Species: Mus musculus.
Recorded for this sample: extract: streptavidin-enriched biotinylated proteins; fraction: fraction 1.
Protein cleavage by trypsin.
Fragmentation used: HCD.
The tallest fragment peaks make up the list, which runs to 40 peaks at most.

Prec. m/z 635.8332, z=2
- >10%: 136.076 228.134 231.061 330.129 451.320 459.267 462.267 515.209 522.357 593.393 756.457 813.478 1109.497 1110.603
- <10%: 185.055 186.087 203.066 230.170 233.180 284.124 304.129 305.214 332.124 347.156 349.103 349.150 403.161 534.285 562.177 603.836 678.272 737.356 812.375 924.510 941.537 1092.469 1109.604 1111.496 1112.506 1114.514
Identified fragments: [(451.320, "y1 +K(tmtpro)"), (522.357, "y2 +A"), (593.393, "y3 +A"), (756.457, "y4 +Y"), (813.478, "y5 +G"), (941.537, "y6 +Q"), (231.061, "b2 +DD"), (330.129, "b3 +V"), (515.209, "b5 +QG"), (678.272, "b6 +Y"), (924.510, "y6-NH3"), (203.066, "a2"), (186.087, "internal QG"), (228.134, "internal VQ"), (349.150, "internal QGY"), (136.076, "imm Y"), (305.214, "intact tag")]
First choice: DDVQGYAAK(tmtpro) (confidence 99%)
Molecular formula: C49[13C]7H88N12[15N]2O19 | Calculated mass: 1269.6526 Da | Intensity explained: 73% | Bond coverage: 7 of 8 | Precursor neutral mass: 1269.652 Da | Residues the ladder does not order: none